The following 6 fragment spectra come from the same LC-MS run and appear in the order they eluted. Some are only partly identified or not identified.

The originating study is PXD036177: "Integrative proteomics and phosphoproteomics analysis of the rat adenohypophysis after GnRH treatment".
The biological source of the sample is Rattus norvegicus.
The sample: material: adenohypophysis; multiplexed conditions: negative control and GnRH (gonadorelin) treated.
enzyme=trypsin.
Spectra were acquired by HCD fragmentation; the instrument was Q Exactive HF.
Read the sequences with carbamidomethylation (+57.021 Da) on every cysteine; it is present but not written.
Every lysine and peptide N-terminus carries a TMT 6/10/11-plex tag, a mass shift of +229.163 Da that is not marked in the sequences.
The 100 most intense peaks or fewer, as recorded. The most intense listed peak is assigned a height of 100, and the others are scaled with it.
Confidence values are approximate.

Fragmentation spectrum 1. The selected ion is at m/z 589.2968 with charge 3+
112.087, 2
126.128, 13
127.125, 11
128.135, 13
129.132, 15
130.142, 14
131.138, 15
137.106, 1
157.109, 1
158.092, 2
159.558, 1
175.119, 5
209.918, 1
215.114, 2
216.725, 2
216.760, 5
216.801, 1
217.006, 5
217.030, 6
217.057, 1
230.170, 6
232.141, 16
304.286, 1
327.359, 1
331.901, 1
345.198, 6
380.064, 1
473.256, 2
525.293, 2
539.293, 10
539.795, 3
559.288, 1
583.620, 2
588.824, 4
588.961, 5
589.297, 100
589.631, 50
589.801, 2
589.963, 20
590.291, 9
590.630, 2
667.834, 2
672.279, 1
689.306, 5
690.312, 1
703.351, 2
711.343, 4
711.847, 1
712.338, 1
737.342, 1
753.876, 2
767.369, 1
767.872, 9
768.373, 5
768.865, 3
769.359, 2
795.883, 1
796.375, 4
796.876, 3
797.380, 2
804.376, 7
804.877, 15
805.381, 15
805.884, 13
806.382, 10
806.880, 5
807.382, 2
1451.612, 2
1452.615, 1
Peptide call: DQSCKPCAEGR
Est. probability: 99%
Alternatives: n/a
Error: +1.9 ppm; Share of listed intensity explained: 71%; Cleavages seen: 7 of 10
Peak assignments:
112.087 R-NH3 immonium
126.128 reporter ion
127.125 reporter ion
128.135 reporter ion
129.132 reporter ion
130.142 reporter ion
131.138 reporter ion
157.109 y1-H2O
158.092 y1-NH3
175.119 y1
215.114 y2-NH3
230.170 cleaved tag
232.141 y2
345.198 b1
473.256 b2
539.293 b5^2
539.795 b5^2 iso1
583.620 parent-NH3^3
589.297 parent^3
589.631 parent^3 iso1
589.963 parent^3 iso2
667.834 b7^2
672.279 y6-NH3
689.306 y6
690.312 y6 iso1
703.351 b8^2
711.343 y10^2
711.847 y10^2 iso1
767.872 b9^2
768.373 b9^2 iso1

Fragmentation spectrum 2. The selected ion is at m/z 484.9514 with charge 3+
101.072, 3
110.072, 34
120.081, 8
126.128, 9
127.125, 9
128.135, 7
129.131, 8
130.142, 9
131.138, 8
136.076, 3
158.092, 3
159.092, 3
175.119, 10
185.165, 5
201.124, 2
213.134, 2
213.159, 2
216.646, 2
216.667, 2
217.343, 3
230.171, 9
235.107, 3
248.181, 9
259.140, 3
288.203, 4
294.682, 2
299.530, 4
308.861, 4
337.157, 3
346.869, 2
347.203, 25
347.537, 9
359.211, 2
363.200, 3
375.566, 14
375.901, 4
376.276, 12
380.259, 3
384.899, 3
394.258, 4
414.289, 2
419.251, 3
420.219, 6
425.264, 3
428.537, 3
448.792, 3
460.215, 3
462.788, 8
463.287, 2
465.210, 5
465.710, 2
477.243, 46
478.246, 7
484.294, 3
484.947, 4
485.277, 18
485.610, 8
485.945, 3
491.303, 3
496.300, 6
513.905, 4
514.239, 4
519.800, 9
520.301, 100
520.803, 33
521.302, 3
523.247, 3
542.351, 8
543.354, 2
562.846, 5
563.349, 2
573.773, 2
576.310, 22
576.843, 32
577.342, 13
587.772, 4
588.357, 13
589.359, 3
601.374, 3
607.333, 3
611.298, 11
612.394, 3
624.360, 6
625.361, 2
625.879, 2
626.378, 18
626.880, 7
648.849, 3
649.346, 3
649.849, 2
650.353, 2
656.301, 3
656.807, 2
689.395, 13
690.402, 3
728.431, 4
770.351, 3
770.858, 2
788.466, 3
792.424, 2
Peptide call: ALQWHPDK
Est. probability: 90%
Alternatives: n/a
Error: +2.3 ppm; Share of listed intensity explained: 19%; Cleavages seen: 6 of 7
Peak assignments:
101.072 Q immonium
110.072 H immonium
126.128 reporter ion
127.125 reporter ion
128.135 reporter ion
129.131 reporter ion
130.142 reporter ion
131.138 reporter ion
159.092 W immonium
230.171 cleaved tag
294.682 y3^2
376.276 y1
414.289 b2
491.303 y2
542.351 b3
543.354 b3 iso1
588.357 y3
589.359 y3 iso1
728.431 b4

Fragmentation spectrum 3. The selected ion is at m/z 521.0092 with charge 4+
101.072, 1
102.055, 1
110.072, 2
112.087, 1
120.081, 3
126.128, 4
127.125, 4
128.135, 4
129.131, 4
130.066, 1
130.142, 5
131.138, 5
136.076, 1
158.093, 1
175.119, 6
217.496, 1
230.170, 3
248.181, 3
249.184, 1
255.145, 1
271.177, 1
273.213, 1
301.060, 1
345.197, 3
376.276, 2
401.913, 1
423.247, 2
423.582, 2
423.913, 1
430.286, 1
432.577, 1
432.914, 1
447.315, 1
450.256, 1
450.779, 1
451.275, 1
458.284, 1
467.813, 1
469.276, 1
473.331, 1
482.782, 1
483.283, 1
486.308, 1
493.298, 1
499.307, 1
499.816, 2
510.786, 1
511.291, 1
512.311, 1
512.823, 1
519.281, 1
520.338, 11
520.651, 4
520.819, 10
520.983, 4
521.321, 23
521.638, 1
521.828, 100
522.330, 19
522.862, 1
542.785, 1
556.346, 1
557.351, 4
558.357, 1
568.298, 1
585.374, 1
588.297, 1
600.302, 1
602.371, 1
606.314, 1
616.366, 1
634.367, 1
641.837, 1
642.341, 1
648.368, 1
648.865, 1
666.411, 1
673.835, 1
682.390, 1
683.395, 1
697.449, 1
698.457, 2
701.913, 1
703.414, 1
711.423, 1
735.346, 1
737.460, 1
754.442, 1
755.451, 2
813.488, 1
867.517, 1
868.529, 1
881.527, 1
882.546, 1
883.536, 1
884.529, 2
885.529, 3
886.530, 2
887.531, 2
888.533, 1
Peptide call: MTGSEFDFEEM[+15.9949]KR
Est. probability: 99%
Alternatives: n/a
Error: +3.2 ppm; Share of listed intensity explained: 16%; Cleavages seen: 6 of 12; Protein match: Rab GDP dissociation inhibitor beta (Gdi2, P50399); Position in protein: 424-436
Peak assignments:
102.055 E immonium
112.087 R-NH3 immonium
120.081 F immonium
126.128 reporter ion
127.125 reporter ion
128.135 reporter ion
129.131 reporter ion
130.142 reporter ion
131.138 reporter ion
158.093 y1-NH3
175.119 y1
230.170 cleaved tag
510.786 y6-CH4SO^2
511.291 y6-CH4SO^2 iso1
519.281 b3
542.785 y6^2
568.298 y7-CH4SO^2
588.297 b4-H2O
600.302 y7^2
606.314 b4
641.837 y8-CH4SO^2
642.341 y8-CH4SO^2 iso1
673.835 y8^2

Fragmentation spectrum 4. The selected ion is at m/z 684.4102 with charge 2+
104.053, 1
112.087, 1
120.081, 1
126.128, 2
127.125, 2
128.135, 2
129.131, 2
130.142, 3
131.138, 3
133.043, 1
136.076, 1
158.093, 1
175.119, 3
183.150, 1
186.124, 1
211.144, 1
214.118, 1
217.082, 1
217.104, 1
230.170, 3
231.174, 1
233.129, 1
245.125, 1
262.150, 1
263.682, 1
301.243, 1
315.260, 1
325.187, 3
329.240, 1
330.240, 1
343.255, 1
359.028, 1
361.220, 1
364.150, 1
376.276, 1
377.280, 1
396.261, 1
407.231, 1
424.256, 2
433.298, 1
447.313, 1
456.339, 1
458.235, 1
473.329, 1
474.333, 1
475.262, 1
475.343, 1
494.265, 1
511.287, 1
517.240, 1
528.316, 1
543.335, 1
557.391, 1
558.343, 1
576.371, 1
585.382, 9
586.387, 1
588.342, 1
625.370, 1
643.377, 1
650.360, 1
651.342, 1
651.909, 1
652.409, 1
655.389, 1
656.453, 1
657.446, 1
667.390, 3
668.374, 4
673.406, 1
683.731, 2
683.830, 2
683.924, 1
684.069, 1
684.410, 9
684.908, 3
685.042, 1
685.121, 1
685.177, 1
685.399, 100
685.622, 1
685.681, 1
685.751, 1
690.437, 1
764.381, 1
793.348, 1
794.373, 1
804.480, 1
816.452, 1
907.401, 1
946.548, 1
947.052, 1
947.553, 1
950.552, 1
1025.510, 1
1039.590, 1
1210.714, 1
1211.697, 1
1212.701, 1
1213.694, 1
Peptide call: VYQMLQK
Est. probability: 35%
Alternatives: VRESYQK 20%; ILLSLSYSSR 10%
More than one sequence is compatible with the scan.
Peak assignments under the best match:
104.053 M immonium
126.128 reporter ion
127.125 reporter ion
128.135 reporter ion
129.131 reporter ion
130.142 reporter ion
131.138 reporter ion
136.076 Y immonium
230.170 cleaved tag
231.174 cleaved tag iso1
301.243 a1
329.240 b1
330.240 b1 iso1
376.276 y1
377.280 y1 iso1
684.410 parent^2
684.908 parent^2 iso1
1039.590 y6

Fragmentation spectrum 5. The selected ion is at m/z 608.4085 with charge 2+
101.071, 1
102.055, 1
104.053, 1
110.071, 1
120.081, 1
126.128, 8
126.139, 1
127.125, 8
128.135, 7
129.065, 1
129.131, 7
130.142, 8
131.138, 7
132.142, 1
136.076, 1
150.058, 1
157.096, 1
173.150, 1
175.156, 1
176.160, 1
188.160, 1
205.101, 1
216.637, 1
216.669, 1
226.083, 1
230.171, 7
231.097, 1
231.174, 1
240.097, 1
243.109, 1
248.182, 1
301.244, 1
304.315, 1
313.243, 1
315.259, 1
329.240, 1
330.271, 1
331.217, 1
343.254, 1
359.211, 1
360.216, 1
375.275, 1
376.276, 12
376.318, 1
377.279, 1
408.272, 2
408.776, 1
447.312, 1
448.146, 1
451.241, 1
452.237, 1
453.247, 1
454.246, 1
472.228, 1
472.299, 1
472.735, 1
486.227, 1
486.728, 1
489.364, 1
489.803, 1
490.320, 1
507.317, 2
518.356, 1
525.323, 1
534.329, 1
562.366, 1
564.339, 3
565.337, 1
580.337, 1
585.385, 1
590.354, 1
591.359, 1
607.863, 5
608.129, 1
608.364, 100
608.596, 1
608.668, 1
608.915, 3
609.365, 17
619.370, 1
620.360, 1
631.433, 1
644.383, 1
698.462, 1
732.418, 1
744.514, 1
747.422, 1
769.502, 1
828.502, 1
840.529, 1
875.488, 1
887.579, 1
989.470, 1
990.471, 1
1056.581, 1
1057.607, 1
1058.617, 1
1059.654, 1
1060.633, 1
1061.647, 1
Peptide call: ELLIAAK
Est. probability: 40%
Alternatives: ELLLAAK 40%; EILLAAK 20%
I/L variants: identical fragment masses.
Peak assignments under the best match:
102.055 E immonium
126.128 reporter ion
127.125 reporter ion
128.135 reporter ion
129.131 reporter ion
130.142 reporter ion
131.138 reporter ion
132.142 reporter ion iso1
230.171 cleaved tag
231.174 cleaved tag iso1
331.217 a1
359.211 b1
360.216 b1 iso1
376.276 y1
377.279 y1 iso1
447.312 y2
472.299 b2
518.356 y3
585.385 b3
631.433 y4
698.462 b4
744.514 y5
769.502 b5
840.529 b6

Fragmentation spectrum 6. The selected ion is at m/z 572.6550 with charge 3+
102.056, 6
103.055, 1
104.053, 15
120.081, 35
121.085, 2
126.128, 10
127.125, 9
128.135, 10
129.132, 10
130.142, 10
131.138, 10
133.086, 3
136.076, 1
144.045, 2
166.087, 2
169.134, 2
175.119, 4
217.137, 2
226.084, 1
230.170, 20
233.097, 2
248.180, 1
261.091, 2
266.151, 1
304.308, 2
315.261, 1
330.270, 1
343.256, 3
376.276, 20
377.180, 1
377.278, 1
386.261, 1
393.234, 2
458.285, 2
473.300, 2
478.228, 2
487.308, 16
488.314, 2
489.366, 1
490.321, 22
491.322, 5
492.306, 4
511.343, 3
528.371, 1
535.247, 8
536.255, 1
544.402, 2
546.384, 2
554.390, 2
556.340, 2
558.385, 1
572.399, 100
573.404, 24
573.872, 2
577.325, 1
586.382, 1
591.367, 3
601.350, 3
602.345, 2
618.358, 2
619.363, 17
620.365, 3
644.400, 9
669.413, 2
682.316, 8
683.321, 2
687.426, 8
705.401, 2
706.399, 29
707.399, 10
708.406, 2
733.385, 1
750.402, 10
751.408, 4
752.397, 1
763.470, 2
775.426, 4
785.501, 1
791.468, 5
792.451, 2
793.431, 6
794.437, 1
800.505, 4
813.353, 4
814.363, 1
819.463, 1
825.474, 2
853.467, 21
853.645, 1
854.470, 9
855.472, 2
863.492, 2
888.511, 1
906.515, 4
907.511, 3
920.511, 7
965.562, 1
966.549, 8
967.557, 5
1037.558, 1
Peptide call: YVVDFLMENK
Est. probability: 99%
Alternatives: n/a
Error: +3.6 ppm; Share of listed intensity explained: 53%; Cleavages seen: 9 of 9; Protein match: Translation initiation factor eIF2B subunit gamma (Eif2b3, P70541); Position in protein: 210-219
Peak assignments:
102.056 E immonium
104.053 M immonium
120.081 F immonium
121.085 F immonium iso1
126.128 reporter ion
127.125 reporter ion
128.135 reporter ion
129.132 reporter ion
130.142 reporter ion
131.138 reporter ion
136.076 Y immonium
230.170 cleaved tag
233.097 int. ME-CO
261.091 int. ME
376.276 y1
377.278 y1 iso1
393.234 b1
473.300 y2-NH3
490.321 y2
491.322 y2 iso1
492.306 b2
591.367 b3
601.350 y3-H2O
619.363 y3
620.365 y3 iso1
706.399 b4
707.399 b4 iso1
708.406 b4 iso2
733.385 y4-NH3
750.402 y4
751.408 y4 iso1
825.474 a5
853.467 b5
854.470 b5 iso1
855.472 b5 iso2
863.492 y5
966.549 b6
967.557 b6 iso1